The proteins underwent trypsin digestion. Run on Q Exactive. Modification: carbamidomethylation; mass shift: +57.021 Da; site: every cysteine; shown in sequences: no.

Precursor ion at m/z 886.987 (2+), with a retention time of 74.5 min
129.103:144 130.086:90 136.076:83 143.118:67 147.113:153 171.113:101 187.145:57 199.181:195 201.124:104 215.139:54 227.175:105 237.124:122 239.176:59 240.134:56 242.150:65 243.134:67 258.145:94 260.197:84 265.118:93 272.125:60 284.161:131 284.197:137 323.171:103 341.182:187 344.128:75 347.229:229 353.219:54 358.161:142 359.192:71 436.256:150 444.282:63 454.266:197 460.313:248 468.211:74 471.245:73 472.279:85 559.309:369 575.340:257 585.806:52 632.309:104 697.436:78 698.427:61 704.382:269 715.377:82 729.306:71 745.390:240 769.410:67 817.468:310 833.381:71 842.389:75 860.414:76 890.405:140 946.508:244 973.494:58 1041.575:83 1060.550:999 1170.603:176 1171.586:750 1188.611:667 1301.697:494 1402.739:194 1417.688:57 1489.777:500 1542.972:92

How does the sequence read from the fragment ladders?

Precursor m/z 886.987 at 2+ works out to 1771.959 Da neutral mass.

We read the y series from the C-terminus, starting from water plus a proton (19.018):
y1 147.113: +128.095 = K
y2 260.197: +113.084 = L/I
y3 347.229: +87.032 = S
y4 460.313: +113.084 = L/I
y5 575.340: +115.027 = D
y6 704.382: +129.042 = E
y7 817.468: +113.086 = L/I
y8 946.508: +129.040 = E
y9 1060.550: +114.042 = N
y10 1188.611: +128.061 = Q
y11 1301.697: +113.086 = L/I
y12 1402.739: +101.042 = T
y13 1489.777: +87.038 = S
Taking the last y ion from MH+ leaves 283.19 = residues not identified by this step

For the b series, read from the N-terminus and start from a proton (1.007):
b2 171.113: +170.106 = maybe A + V, or G + L/I; order not shown
b3 284.197: +113.084 = L/I
b5 472.279: +188.082 = maybe S + T; order not shown

Putting the steps together: [170.106 Da]LSTLQNELEDLSLK. This is not a full sequence. Any L could be I.

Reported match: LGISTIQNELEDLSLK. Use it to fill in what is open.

170.106: LG, 170.106 by calculation
Whole peptide: calculated 1771.957 Da, measured 1771.959.

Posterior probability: 99%
Peak identities: 147.113 y1 +K; 260.197 y2 +L; 347.229 y3 +S; 460.313 y4 +L; 575.340 y5 +D; 704.382 y6 +E; 817.468 y7 +L; 946.508 y8 +E; 1060.550 y9 +N; 1188.611 y10 +Q; 1301.697 y11 +I; 1402.739 y12 +T; 1489.777 y13 +S; 745.390 y13++; 171.113 b2 +LG; 284.197 b3 +I; 472.279 b5 +ST; 129.103 y1-H2O; 130.086 y1-NH3; 1170.603 y10-H2O; 1171.586 y10-NH3; 585.806 y10-H2O++; 353.219 b4-H2O; 454.266 b5-H2O; 143.118 a2; 444.282 a5; 187.145 TI-CO internal; 201.124 IS internal; 215.139 TI internal; 240.134 GIS-H2O internal; 242.150 IQ internal; 243.134 EL internal; 258.145 GIS internal; 358.161 LED internal; 359.192 GIST internal; 471.245 LEDL internal
Likely co-fragmented peptide: GVDLMNSFKPDMVIAFGGGSPMDAAK/3 at m/z 885.76, with 272.125 b3; 632.309 y6; 833.381 y9; 890.405 y10